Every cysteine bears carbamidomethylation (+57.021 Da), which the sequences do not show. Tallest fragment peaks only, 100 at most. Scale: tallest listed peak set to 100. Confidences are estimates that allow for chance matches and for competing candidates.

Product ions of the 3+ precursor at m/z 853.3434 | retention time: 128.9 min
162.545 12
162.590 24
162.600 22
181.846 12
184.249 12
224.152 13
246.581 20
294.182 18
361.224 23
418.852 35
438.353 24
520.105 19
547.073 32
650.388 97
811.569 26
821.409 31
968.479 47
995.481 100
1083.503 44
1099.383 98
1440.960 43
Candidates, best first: {"DSGHDLEDDDMNMDFDANNIFK": "60%"}
Ion assignments:
  294.182 y2+
  821.409 y7+
  968.479 y8+
  1083.503 y9+
  1099.383 b10+

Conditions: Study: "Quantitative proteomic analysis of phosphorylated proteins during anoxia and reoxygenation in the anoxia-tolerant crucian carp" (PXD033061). The sample originates from Carassius carassius. The digestion used trypsin. Analysis was carried out on Q Exactive.